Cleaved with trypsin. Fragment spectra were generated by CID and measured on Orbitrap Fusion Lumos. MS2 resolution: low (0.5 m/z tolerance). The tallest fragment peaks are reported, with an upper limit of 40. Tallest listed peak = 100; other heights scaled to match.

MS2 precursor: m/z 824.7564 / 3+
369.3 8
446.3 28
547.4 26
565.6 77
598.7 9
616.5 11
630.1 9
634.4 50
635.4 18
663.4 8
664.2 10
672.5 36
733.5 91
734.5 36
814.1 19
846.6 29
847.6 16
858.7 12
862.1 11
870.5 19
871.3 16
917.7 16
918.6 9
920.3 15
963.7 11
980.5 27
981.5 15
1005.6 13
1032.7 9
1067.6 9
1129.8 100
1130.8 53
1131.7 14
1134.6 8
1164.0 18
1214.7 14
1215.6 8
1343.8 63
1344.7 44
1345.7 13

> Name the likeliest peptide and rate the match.
TGELLEHAESFEPDAIVSTTVVK [high]

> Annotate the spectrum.
446.3 -> y4, 547.4 -> y5, 565.6 -> y11^2+, 616.5 -> y6-H2O, 630.1 -> y12^2+, 634.4 -> y6, 635.4 -> y6 M+1, 663.4 -> b12-H2O^2+, 672.5 -> b12^2+, 733.5 -> y7, 734.5 -> y7 M+1, 814.1 -> b15^2+, 846.6 -> y8, 847.6 -> y8 M+1, 870.5 -> b16^2+, 917.7 -> y9, 918.6 -> y9 M+1, 920.3 -> b17^2+, 963.7 -> b18^2+, 980.5 -> b9, 981.5 -> b9 M+1, 1032.7 -> y10, 1067.6 -> b10, 1129.8 -> y11, 1130.8 -> y11 M+1, 1164.0 -> b22^2+, 1214.7 -> b11, 1215.6 -> b11 M+1, 1343.8 -> b12, 1344.7 -> b12 M+1

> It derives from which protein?
PTS system, Lactose/Cellobiose specific IIB subunit (H641_04663, U1GFL9), residues 42 to 64 (not unique: other genes encoding it, 1).